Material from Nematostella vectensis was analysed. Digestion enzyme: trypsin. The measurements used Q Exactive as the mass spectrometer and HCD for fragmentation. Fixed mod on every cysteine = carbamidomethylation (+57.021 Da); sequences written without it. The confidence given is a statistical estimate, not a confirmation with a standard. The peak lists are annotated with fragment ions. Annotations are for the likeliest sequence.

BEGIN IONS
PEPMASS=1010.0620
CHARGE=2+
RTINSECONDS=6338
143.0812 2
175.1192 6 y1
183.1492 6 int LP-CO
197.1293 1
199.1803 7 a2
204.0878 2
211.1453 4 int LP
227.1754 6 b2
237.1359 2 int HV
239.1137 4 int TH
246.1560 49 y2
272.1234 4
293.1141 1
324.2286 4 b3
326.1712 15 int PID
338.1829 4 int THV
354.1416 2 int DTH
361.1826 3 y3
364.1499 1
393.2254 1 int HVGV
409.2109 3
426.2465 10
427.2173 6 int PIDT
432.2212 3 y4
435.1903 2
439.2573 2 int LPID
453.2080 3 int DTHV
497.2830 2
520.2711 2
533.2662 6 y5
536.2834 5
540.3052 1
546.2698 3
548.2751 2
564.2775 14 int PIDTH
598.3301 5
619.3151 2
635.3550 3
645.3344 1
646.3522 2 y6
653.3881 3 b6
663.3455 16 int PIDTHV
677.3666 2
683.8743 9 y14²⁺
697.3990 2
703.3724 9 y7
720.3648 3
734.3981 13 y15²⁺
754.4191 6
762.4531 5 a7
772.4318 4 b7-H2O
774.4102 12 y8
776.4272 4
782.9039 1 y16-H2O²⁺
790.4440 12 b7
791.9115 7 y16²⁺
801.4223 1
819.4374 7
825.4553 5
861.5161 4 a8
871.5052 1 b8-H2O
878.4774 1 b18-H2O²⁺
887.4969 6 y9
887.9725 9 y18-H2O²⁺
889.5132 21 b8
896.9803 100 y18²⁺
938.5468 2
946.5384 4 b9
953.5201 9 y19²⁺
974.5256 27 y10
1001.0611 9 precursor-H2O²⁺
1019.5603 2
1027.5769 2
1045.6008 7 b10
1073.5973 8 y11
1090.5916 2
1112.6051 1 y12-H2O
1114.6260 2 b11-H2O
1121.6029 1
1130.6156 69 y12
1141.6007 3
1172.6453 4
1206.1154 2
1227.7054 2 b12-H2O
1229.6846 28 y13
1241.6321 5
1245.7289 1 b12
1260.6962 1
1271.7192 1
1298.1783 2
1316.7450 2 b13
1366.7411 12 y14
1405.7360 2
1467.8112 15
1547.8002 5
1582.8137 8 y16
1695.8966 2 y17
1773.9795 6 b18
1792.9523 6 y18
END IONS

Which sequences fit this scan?
ILPIDTHVGVSIAGLTADAR (99%)